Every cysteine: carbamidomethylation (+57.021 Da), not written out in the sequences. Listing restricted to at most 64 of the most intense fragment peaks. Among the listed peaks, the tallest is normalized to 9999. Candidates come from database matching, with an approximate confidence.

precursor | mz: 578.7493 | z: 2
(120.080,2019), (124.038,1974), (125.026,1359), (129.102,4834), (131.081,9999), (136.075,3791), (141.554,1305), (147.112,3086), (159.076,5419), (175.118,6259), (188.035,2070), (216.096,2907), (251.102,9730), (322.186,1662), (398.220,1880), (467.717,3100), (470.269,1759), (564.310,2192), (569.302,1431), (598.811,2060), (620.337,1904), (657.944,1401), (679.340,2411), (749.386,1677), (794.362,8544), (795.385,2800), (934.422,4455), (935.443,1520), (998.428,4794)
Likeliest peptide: SAGM[Oxidation]DDELFR
Probability correct: 99%
Close rivals: none in contention
Mods: oxidation on M4; Molecular formula: C47H73N13O19S; Monoisotopic mass: 1155.4866 Da; Precursor error: -2.2 ppm; Share of listed intensity explained: 52%; Cleavages seen: 7 of 9; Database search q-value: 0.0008; Protein match: Secretory carrier-associated membrane protein (scm-1, G5EED5); Protein positions: 64-73
Annotation: 120.080 = imm(F), 131.081 = a2, 159.076 = b2, 175.118 = y1, 216.096 = b3, 322.186 = y2, 564.310 = y4, 679.340 = y5, 794.362 = y6, 934.422 = y8-CH4SO, 998.428 = y8

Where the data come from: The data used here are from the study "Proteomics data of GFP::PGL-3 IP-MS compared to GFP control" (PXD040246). Sample source (organism): Caenorhabditis elegans. Recorded for this sample: material: embryos; treatment: heat stress (26 °C); extract: GFP-Trap immunoprecipitation. Proteins were subjected to digestion with trypsin. Fragmentation by HCD; spectra measured on Orbitrap Exploris 480.